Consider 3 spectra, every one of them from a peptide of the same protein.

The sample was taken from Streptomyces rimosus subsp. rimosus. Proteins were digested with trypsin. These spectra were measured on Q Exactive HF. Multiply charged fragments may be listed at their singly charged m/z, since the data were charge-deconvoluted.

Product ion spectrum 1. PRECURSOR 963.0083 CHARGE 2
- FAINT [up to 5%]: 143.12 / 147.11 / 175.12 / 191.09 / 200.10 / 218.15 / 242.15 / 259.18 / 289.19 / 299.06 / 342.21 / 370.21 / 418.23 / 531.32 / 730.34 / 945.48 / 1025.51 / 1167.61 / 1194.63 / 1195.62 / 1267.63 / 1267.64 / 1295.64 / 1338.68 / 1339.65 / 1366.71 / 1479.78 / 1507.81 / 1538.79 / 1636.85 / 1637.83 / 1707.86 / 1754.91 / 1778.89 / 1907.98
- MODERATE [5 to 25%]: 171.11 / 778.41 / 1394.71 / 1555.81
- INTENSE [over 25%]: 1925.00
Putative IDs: {"AVAQPGGSVRDEQVIEAAK": "99%"}
Marked peaks: a2 143.12; y1 147.11; b2 171.11; y2 218.15; b3 242.15; y3 289.19; b4 370.21; y4 418.23; y5 531.32; y15(2+) 778.41; a13 1267.64; b13 1295.64; a14 1366.71; b14 1394.71; b15 1507.81; y15-17 1538.79; y15 1555.81; b16 1636.85; b17 1707.86; y17 1754.91; b18 1778.89

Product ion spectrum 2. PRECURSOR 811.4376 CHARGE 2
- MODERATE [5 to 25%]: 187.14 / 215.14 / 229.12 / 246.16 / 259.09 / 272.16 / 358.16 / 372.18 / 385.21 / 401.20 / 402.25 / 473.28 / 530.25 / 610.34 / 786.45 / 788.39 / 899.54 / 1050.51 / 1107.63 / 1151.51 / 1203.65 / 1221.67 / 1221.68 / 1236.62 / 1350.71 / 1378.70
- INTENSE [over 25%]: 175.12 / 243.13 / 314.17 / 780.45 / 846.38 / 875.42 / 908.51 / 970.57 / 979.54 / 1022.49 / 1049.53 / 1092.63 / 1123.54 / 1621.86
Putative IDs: {"TGLEELAQGLHAAGVR": "99%"}
Marked peaks: y1 175.12; b3 272.16; ELA internal 314.17; LEE internal 372.18; b4 401.20; y4 402.25; y5 473.28; b5 530.25; y6 610.34; y8 780.45; y9 908.51; y10 979.54; y11 1092.63; y12 1221.67; y13 1350.71; parent 1621.86

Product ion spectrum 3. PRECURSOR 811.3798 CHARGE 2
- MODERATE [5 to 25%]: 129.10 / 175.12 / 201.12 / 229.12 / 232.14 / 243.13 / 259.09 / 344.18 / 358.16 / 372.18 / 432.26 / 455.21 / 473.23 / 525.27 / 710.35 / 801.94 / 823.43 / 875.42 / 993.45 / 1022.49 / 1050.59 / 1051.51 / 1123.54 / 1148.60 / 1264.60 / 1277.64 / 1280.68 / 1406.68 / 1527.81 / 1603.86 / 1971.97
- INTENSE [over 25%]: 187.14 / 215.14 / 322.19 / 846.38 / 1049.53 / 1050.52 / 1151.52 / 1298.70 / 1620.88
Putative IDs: {"VEELTGFPEC[Carbamidomethyl]LDGR": "99%"}
Marked peaks: y1 175.12; a2 201.12; b2 229.12; y2 232.14; ELT internal 344.18; b3 358.16; EEL internal 372.18; EELT internal 473.23; y7 846.38; y8 993.45; y10 1151.52; y11 1264.60

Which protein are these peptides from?
Bifunctional purine biosynthesis protein PurH (purH, A0ABY3Z526).

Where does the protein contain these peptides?
TGLEELAQGLHAAGVR (21-36), VEELTGFPECLDGR (57-70), AVAQPGGSVRDEQVIEAAK (493-511).

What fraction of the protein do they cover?
Of the 527 residues in the protein, the peptides cover 49, or 9%.